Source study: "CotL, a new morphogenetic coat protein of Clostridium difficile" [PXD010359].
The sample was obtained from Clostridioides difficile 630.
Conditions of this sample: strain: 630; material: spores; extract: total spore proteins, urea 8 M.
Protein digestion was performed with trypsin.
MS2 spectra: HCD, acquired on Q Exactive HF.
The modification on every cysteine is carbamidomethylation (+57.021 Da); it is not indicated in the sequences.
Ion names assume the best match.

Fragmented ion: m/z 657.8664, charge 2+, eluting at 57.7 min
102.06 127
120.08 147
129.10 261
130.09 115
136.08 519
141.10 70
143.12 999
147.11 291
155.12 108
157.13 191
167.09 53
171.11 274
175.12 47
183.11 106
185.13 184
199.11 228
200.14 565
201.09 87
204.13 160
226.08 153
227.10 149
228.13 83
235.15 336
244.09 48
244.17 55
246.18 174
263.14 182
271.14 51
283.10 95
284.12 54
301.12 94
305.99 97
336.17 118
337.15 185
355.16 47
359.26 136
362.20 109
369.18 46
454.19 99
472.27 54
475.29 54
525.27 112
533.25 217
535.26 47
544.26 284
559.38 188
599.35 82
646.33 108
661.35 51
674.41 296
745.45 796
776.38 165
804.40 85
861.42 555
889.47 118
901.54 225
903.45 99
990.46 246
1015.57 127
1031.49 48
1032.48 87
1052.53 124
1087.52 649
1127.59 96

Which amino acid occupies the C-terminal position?
Residue: lysine (K).

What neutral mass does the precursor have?
M = (m/z − 1.00728) × 2 = 1313.718 Da.

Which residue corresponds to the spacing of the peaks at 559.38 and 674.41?
The spacing comes out at 115.03. That corresponds to asparagine (N) with deamidation, residue mass 115.03.

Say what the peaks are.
{"y1": 147.11, "y2": 246.18, "y3": 359.26, "y5": 559.38, "y6": 674.41, "y7": 745.45, "y9": 901.54, "y10": 1015.57, "b2": 171.11, "y1-H2O": 129.10, "y1-NH3": 130.09, "y11-NH3": 1127.59, "b5-NH3": 454.19, "b11-NH3": 1052.53, "a2": 143.12, "internal-GVA": 228.13, "internal-NGV": 271.14, "internal-ENG-H2O": 283.10, "internal-ENG": 301.12, "immonium E": 102.06}

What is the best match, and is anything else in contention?
GIENGVAN[Deamidated]SILVK, secure

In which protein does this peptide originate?
Enolase (eno, Q181T5), residues 327 to 339.

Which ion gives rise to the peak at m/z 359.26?
m/z: 359.26 | Ion: y3 | Description: the last 3 residues (LVK), charge 1+

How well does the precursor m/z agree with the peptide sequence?
Taking 657.8668 as the calculated m/z, the error equals -0.6 ppm.